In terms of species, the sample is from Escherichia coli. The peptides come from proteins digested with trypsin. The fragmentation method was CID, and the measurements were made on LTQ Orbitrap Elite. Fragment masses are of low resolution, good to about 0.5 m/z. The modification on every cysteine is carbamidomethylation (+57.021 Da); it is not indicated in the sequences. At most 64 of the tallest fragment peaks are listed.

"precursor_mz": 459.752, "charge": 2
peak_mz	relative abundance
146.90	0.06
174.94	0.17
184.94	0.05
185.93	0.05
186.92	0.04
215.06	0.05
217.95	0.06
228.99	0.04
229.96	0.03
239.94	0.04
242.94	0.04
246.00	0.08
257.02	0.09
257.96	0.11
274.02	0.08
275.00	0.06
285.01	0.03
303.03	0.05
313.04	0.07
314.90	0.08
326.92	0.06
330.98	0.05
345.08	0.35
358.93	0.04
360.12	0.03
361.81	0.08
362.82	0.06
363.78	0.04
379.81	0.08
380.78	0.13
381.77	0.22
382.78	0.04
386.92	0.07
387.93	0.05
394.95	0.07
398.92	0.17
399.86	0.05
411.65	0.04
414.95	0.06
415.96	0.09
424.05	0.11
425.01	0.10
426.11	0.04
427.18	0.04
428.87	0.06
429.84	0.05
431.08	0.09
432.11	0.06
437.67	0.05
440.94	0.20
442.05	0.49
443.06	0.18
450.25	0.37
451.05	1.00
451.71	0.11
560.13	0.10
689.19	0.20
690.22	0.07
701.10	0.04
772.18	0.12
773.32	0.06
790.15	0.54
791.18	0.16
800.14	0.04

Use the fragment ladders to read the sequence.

For the precursor at m/z 459.752 in charge state 2+, the neutral mass is 917.489 Da.

The y ions, taken from the C-terminus, build up from water plus a proton (19.018):
y1 146.90: +127.88 = K/Q
y2 217.95: +71.05 = A
y? 431.08: +213.13 = a gap consistent with G + R, or N + V
y? 560.13: +129.05 = E
y? 689.19: +129.06 = E
y? 790.15: +100.96 = T
Final y -> MH+: 128.35 = K/Q

The b ions, taken from the N-terminus, build up from a proton (1.007):
b? 701.10: +700.09 = an open gap
b? 772.18: +71.08 = A
Whole peptide (MH+, less water) minus the last b ion: 128.31 = K/Q

Partial sequence: (K/Q)TEE[213.13 Da]A(K/Q).

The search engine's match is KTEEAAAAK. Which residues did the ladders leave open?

AAA weighs 213.111, for the gap of 213.13.
The peptide's calculated mass is 917.482 Da.

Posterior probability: 90%
Interpreted peaks: y(1)+ at 146.90, y(2)+ at 217.95, a(3)+ at 330.98, y(7)++ at 345.08, y(5)+ at 431.08, precursor-H2O++ at 451.05, y(6)+ at 560.13, y(7)+ at 689.19, y(7)+ isotope at 690.22, b(7)+ at 701.10, b(8)+ at 772.18, b(8)+ isotope at 773.32, y(8)+ at 790.15, y(8)+ isotope at 791.18